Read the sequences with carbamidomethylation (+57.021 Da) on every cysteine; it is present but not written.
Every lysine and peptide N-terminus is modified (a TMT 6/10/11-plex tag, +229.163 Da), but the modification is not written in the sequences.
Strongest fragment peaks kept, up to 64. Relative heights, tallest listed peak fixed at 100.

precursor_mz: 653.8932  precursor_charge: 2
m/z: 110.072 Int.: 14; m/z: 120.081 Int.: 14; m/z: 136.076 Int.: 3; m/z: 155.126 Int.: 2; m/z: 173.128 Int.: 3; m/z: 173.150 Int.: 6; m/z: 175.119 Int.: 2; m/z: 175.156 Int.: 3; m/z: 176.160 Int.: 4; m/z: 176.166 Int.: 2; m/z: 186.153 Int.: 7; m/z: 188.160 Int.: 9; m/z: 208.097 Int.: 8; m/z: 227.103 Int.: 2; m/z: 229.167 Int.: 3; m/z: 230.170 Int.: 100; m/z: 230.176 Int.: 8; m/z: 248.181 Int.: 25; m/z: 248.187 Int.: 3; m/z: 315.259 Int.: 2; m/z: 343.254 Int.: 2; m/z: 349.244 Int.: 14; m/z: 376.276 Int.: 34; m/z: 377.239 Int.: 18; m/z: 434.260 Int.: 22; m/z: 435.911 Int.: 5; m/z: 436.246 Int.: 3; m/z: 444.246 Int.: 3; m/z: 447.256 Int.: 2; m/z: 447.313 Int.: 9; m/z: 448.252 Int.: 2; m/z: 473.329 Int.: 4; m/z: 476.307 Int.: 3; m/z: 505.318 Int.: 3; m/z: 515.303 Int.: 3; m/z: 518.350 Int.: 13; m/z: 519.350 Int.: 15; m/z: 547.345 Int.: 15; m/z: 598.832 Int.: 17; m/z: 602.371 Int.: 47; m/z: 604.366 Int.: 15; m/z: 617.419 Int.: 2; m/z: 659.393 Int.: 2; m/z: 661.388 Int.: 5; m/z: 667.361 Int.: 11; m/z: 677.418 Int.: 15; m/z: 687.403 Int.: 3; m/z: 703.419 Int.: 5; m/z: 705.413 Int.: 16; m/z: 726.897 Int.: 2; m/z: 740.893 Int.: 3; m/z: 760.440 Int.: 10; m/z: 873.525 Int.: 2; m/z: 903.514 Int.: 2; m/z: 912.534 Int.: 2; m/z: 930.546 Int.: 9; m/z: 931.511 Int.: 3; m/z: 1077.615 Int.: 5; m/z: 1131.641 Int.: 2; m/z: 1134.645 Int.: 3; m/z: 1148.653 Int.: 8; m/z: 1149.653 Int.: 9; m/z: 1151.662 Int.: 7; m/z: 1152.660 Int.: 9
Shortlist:
1. FGLGTPEK 99%
Mods: only the fixed ones
Molecular formula: C55[13C]8H101N11[15N]2O16
Precursor mass error: +1.5 ppm
Intensity explained: 61%
Bond coverage: 7 of 7
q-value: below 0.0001
Protein match: F-actin-uncapping protein LRRC16A (CARMIL1, Q5VZK9)
Taxon: Homo sapiens
Observed mass: 1305.772 Da
Stretches of unproven order: none
Fragment annotation: [(230.17, "tag ion"), (602.37, "y3"), (376.28, "y1"), (434.26, "b2"), (377.24, "b1"), (705.41, "b5"), (519.35, "a3"), (604.37, "b4"), (547.35, "b3"), (677.42, "a5"), (120.08, "immonium F"), (349.24, "a1"), (760.44, "y5"), (930.55, "y7"), (703.42, "y4"), (931.51, "b7"), (505.32, "y2"), (687.40, "b5-18"), (873.53, "y6"), (903.51, "a7"), (912.53, "y7-18"), (227.10, "int. PE")]

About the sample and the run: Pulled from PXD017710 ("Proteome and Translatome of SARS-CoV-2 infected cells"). The biological material was derived from Homo sapiens. Sample conditions: run type: fraction series; material: cells; fraction: 6. Protein digestion was performed with trypsin. MS instrument: Q Exactive HF | fragmentation: HCD.